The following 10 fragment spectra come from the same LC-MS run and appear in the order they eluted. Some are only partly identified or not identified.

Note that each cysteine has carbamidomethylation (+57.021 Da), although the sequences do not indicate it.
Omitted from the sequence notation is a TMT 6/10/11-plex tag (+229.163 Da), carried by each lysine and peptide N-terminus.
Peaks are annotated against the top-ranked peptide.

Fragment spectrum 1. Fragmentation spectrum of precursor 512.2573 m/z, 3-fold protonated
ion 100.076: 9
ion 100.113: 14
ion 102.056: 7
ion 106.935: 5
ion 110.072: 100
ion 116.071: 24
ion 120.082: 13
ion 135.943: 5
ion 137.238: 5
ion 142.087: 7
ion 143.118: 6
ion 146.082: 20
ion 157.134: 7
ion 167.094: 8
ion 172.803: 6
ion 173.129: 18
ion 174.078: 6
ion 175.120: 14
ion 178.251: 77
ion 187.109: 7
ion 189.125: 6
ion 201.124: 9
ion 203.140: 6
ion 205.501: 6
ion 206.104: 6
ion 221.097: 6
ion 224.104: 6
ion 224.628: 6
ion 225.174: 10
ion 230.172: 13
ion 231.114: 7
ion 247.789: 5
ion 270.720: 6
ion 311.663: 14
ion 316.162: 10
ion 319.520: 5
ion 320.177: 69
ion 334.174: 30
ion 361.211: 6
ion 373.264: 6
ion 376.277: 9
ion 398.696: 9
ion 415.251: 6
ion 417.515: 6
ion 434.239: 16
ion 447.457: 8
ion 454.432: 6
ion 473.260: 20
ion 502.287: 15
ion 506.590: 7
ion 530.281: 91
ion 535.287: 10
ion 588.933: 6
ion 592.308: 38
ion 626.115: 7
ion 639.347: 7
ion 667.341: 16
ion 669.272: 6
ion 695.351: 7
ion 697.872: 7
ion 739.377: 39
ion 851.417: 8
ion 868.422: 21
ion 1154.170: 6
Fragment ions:
immonium H 110.072
b3 530.281
y7 739.377
y6 592.308
b4²⁺ 334.174
y8 868.422
b2 473.260
y4 434.239
b4 667.341
a3 502.287
y1 175.120
immonium F 120.082
cleaved tag 230.172
y3-NH3 316.162
y5 535.287
b5²⁺ 398.696
immonium E 102.056
a4 639.347
Ranked matches:
  QN[Deamidated]GHEFGTTTGR	high, 90%
  Q[Deamidated]NGHEFGTTTGR	very low, 10%
The doubt is over which residue is modified.
Explained intensity: 49%
Residues whose order the peaks leave open: Q1-N2, T9-G11

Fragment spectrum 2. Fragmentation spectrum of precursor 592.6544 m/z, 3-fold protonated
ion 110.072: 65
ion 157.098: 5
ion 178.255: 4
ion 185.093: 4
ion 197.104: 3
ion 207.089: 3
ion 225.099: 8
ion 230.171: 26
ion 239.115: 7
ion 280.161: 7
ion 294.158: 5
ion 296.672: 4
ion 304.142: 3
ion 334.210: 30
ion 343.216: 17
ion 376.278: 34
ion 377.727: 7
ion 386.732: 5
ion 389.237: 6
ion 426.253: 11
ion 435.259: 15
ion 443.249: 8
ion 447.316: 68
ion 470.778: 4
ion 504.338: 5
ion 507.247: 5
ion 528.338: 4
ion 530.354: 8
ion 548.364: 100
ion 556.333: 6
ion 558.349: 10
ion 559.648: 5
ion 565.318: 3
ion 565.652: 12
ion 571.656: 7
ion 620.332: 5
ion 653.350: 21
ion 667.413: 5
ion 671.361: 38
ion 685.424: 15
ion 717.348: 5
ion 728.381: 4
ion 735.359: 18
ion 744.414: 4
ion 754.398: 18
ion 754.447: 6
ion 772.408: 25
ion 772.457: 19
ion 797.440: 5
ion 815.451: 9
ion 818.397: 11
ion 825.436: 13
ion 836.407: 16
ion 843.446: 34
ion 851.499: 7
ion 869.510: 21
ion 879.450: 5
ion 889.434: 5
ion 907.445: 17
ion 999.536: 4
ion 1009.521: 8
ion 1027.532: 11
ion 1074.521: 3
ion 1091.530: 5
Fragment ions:
y3 548.364
y2 447.316
immonium H 110.072
y1 376.278
y4-H2O²⁺ 334.210
cleaved tag 230.171
y6 869.510
y5 772.457
b4 735.359
b6 907.445
y4²⁺ 343.216
b5 836.407
y4 685.424
y6²⁺ 435.259
b5-H2O 818.397
y6-H2O²⁺ 426.253
y3-H2O 530.354
internal SH 225.099
internal HT 239.115
y5-H2O²⁺ 377.727
y6-H2O 851.499
y5-H2O 754.447
b6-H2O 889.434
y4-H2O 667.413
internal PS-CO 157.098
b2 507.247
b3 620.332
b8 1091.530
a6 879.450
y5²⁺ 386.732
b4-H2O 717.348
internal PS 185.093
y7²⁺ 470.778
internal SH-H2O 207.089
internal SH-CO 197.104
Ranked matches:
  M[Dioxidation]NIDTAPSHTAK	high, 90%
Explained intensity: 67%
Residues whose order the peaks leave open: M1-N2

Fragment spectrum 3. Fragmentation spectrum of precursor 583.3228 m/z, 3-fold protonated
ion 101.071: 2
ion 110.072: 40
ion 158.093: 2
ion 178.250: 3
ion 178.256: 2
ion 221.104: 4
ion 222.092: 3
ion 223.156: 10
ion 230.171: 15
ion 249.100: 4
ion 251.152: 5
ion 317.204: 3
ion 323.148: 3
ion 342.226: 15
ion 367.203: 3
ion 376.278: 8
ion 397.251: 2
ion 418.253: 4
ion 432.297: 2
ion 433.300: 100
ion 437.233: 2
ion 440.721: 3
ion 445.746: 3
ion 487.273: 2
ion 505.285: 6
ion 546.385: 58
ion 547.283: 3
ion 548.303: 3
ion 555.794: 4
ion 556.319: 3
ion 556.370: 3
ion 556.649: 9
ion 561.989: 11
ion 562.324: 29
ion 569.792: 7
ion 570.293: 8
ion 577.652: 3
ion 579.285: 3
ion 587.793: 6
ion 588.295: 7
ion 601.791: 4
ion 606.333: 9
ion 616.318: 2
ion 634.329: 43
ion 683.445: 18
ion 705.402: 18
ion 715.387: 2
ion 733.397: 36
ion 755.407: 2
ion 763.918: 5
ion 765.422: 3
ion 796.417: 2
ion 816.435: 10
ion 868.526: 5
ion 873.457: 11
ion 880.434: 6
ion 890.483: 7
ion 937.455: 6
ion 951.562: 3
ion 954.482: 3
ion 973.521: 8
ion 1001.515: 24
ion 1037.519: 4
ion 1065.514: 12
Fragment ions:
y2 433.300
y3 546.385
b4 634.329
immonium H 110.072
b5 733.397
b8-CH4SO 1001.515
y4 683.445
a5 705.402
cleaved tag 230.171
y4²⁺ 342.226
b8 1065.514
b7-CH4SO 873.457
precursor-CH4SO³⁺ 561.989
internal HI-CO 223.156
b6-CH4SO 816.435
a4 606.333
y1 376.278
b3 505.285
b7 937.455
b6 880.434
internal HI 251.152
y6 868.526
b9²⁺ 601.791
a8 1037.519
b2 418.253
b1 317.204
y7-CH4SO 951.562
internal GQH 323.148
precursor-NH3³⁺ 577.652
immonium Q 101.071
b4-H2O 616.318
b5-H2O 715.387
b3-H2O 487.273
Ranked matches:
  STSEVM[Oxidation]GQHIGK	very high, 99%
Explained intensity: 77%
Residues whose order the peaks leave open: none

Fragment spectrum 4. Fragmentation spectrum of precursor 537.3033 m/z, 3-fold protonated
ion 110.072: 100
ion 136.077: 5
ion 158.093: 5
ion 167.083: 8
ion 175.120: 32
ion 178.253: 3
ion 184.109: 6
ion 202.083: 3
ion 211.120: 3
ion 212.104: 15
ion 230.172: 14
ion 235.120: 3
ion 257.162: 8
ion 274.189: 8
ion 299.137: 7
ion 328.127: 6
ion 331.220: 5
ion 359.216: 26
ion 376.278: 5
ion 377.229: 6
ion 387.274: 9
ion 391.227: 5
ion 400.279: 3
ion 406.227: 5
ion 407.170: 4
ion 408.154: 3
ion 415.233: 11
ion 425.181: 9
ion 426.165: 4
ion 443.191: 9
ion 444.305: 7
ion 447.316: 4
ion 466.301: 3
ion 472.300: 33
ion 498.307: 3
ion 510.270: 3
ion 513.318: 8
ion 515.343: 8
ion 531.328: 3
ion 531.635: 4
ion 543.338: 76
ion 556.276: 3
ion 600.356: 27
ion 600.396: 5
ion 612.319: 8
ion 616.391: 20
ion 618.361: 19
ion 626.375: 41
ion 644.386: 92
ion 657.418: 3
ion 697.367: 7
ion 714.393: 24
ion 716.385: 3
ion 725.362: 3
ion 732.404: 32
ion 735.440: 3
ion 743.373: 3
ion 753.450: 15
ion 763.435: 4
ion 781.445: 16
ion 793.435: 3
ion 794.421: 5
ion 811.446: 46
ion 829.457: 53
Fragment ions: -
Ranked matches: unidentified

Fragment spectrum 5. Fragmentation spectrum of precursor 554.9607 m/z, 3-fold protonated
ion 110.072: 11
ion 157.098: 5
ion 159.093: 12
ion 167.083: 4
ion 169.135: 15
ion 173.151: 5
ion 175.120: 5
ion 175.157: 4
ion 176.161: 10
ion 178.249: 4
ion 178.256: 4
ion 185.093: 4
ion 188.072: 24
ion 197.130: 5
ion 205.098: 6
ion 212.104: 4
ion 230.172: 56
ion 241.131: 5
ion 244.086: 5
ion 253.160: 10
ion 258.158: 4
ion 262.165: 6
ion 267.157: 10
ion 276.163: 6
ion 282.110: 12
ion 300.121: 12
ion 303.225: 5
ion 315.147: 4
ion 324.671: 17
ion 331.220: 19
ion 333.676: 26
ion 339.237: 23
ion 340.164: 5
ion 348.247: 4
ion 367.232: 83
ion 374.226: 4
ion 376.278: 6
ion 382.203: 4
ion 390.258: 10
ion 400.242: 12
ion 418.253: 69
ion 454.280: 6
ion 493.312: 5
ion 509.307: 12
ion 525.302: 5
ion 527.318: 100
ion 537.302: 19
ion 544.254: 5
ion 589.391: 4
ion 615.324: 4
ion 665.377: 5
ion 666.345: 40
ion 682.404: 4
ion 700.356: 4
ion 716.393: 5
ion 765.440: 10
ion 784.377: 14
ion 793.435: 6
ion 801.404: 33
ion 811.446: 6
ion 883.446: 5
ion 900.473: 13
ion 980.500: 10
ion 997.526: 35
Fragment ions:
b1 367.232
cleaved tag 230.172
b4 666.345
y8 997.526
y6 801.404
b4²⁺ 333.676
a1 339.237
b4-H2O²⁺ 324.671
internal PV-CO 169.135
y6-NH3 784.377
y7 900.473
internal PSD 300.121
internal PSD-H2O 282.110
immonium W 159.093
immonium H 110.072
y8-NH3 980.500
b3-H2O²⁺ 267.157
b3²⁺ 276.163
y1 205.098
internal PVTR 454.280
internal PVTRPN 665.377
y7-NH3 883.446
internal PS-CO 157.098
y4 544.254
internal PV 197.130
internal PNQ 340.164
internal PN 212.104
internal PS 185.093
b5²⁺ 382.203
y2-H2O 315.147
internal PS-H2O 167.083
internal TR 258.158
y5 700.356
Ranked matches:
  HPSDPVTRPNQW	very high, 99%
Explained intensity: 56%
Residues whose order the peaks leave open: P2-S3, P9-Q11

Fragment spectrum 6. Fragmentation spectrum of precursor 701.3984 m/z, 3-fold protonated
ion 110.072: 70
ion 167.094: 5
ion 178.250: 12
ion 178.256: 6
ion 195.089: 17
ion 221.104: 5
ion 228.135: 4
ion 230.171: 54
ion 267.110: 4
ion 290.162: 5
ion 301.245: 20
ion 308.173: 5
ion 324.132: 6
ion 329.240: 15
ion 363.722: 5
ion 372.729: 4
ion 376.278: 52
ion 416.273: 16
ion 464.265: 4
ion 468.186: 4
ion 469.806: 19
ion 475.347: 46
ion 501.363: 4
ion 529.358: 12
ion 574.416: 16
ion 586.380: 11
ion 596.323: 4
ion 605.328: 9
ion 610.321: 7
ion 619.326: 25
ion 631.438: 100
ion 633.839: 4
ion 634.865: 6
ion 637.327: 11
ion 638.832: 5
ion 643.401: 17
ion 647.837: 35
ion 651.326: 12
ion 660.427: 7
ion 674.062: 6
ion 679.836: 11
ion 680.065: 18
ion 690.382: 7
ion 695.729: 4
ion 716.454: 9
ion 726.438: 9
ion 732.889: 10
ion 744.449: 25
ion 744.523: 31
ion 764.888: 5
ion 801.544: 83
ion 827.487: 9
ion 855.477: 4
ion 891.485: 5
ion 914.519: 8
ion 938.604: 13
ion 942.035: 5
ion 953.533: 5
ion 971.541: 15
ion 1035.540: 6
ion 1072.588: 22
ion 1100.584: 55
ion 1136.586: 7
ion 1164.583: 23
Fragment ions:
y4 631.438
y6 801.544
immonium H 110.072
b10-CH4SO 1100.584
cleaved tag 230.171
y1 376.278
y2 475.347
y5 744.523
b6 744.449
b10 1164.583
a1 301.245
y7²⁺ 469.806
precursor-CH4SO³⁺ 680.065
internal HG 195.089
b5 643.401
b2 416.273
y3 574.416
b9-CH4SO 971.541
b1 329.240
y7 938.604
b11²⁺ 651.326
b3 529.358
b4 586.380
b12²⁺ 679.836
b7-CH4SO 827.487
a6 716.454
b6-H2O 726.438
b8-CH4SO 914.519
a10 1136.586
b9 1035.540
internal GEH 324.132
internal HG-CO 167.094
b7 891.485
internal HGI 308.173
b14²⁺ 764.888
a3 501.363
precursor-NH3³⁺ 695.729
internal EH 267.110
internal LGG 228.135
Ranked matches:
  VSLGGTM[Oxidation]SGEHGIGVVK	very high, 99%
Explained intensity: 79%
Residues whose order the peaks leave open: S8-G9

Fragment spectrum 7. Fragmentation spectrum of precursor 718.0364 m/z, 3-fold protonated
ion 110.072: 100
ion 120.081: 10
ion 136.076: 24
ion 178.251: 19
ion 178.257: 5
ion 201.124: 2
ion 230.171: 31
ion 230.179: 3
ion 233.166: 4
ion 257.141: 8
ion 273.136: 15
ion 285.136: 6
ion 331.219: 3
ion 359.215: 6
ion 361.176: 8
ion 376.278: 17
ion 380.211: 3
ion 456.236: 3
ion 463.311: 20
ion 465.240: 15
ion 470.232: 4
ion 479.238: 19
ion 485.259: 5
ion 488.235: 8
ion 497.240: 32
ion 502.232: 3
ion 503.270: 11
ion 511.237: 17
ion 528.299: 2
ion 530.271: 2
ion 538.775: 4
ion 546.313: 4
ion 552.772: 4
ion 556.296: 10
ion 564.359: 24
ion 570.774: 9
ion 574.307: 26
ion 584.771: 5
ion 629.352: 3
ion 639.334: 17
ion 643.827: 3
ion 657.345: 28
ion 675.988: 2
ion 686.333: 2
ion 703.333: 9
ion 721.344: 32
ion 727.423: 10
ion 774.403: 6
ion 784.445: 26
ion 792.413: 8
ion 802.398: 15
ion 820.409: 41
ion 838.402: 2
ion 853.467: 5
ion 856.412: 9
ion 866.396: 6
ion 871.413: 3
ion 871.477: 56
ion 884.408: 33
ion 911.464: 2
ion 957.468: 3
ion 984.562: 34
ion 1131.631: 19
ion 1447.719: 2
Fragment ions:
immonium H 110.072
y6 871.477
y7 984.562
b5 884.408
b4 721.344
cleaved tag 230.171
y5 784.445
immonium Y 136.076
y3 564.359
y2 463.311
y8 1131.631
b6²⁺ 511.237
y1 376.278
immonium F 120.081
y4 727.423
a5 856.412
b4-H2O 703.333
internal HF-CO 257.141
b5-H2O 866.396
internal HF 285.136
b1 359.215
b7²⁺ 584.771
y6-H2O 853.467
a1 331.219
b6-H2O²⁺ 502.232
internal LS 201.124
Ranked matches:
  EQAM[Dioxidation]YHFLSGYTSK	high, 85%
Explained intensity: 59%
Residues whose order the peaks leave open: Q2-M4

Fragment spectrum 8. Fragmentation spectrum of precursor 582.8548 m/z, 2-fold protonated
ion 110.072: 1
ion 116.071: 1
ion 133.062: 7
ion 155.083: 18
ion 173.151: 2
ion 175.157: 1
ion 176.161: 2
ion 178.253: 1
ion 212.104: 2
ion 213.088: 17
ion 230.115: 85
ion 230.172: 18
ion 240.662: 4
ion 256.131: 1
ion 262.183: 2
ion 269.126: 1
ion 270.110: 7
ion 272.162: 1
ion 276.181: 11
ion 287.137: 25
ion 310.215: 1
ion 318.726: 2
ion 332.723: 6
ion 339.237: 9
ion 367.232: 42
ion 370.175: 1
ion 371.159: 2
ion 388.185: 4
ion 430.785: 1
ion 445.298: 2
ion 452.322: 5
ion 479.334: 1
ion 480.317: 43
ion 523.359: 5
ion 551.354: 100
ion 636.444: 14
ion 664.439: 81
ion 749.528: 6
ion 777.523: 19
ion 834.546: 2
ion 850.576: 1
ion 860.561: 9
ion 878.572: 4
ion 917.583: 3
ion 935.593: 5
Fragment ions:
b3 551.354
y2 230.115
b4 664.439
b2 480.317
b1 367.232
y3 287.137
b5 777.523
cleaved tag 230.172
internal GP 155.083
y2-NH3 213.088
a4 636.444
a1 339.237
b6-H2O 860.561
y3-NH3 270.110
y1 133.062
a5 749.528
b4²⁺ 332.723
a2 452.322
a3 523.359
b7 935.593
b6 878.572
y4 388.185
b7-H2O 917.583
y2-H2O 212.104
y4-NH3 371.159
y4-H2O 370.175
immonium H 110.072
internal TGP 256.131
y3-H2O 269.126
b6-H2O²⁺ 430.785
internal ITG 272.162
a6 850.576
Ranked matches:
  HLALITGPN	very high, 99%
Explained intensity: 94%
Residues whose order the peaks leave open: none

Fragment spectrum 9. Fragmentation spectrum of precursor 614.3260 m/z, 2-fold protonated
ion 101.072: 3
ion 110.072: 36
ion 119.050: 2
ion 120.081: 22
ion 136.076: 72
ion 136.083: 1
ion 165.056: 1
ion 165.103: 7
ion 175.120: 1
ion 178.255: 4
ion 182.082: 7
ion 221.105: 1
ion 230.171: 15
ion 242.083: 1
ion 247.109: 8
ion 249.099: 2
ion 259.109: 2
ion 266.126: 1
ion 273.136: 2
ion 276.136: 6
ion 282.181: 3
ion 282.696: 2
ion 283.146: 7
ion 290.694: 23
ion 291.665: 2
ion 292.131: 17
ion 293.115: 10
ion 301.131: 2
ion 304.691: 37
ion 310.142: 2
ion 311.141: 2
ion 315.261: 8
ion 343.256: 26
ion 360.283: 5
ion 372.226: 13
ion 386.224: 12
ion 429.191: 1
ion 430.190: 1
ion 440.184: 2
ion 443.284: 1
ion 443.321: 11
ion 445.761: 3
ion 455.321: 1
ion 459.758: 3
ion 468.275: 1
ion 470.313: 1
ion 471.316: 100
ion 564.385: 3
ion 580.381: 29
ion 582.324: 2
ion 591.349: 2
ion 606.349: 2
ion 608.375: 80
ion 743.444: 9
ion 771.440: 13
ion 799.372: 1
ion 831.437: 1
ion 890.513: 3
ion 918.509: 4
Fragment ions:
b2 471.316
b3 608.375
immonium Y 136.076
immonium H 110.072
a3 580.381
b1 343.256
immonium F 120.081
y2-H2O 292.131
cleaved tag 230.171
b4 771.440
b4²⁺ 386.224
a2 443.321
y2-NH3 293.115
a4 743.444
a1 315.261
internal YF-CO 283.146
y1 182.082
internal FQ 276.136
b5 918.509
a5 890.513
b5²⁺ 459.758
immonium Q 101.072
internal HY-CO 273.136
internal HY 301.131
y2 310.142
internal YF 311.141
y3-NH3 440.184
b3-NH3 591.349
internal QH 266.126
internal QHY 429.191
Ranked matches:
  LQHYFQY	very high, 98%
Explained intensity: 79%
Residues whose order the peaks leave open: none

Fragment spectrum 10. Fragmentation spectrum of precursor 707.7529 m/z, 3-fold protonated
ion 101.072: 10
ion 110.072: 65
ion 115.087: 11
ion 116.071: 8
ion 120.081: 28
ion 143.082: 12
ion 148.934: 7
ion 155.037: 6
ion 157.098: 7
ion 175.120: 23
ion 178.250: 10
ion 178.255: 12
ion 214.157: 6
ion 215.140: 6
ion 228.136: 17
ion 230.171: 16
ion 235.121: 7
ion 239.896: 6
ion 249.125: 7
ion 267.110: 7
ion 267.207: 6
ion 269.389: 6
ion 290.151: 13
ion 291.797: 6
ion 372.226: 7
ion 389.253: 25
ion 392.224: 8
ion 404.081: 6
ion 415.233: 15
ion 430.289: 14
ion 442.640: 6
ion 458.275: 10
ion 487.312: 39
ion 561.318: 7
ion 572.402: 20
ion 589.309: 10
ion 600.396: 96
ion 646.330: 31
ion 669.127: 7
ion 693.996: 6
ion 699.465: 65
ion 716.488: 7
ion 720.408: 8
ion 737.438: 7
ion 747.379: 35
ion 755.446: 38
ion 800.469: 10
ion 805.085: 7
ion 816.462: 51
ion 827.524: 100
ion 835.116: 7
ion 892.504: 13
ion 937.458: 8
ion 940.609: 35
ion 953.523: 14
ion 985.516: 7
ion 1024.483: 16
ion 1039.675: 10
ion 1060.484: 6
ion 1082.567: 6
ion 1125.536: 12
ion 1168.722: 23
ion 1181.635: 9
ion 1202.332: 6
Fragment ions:
b6 827.524
b4 600.396
immonium H 110.072
b5 699.465
y7 816.462
b3 487.312
b7 940.609
y3 389.253
y1 175.120
b9 1168.722
a4 572.402
internal VQ 228.136
cleaved tag 230.171
y8 953.523
b2 430.289
b8 1039.675
immonium Q 101.072
y10 1181.635
y3-NH3 372.226
internal VG 157.098
internal EH 267.110
y9 1082.567
internal TI 215.140
Ranked matches:
  TVGIVQIVEHP[Oxidation]SLNTIR	moderate, 65%

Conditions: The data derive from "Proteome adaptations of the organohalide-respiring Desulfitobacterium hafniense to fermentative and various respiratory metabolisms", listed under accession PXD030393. The sample originates from Desulfitobacterium hafniense DCB-2. The sample: strain: DCB-2; material: cells; extract: OFF-Gel peptide fraction; fraction: 09. Enzyme: trypsin. Spectra were recorded on Orbitrap Fusion Lumos using HCD fragmentation.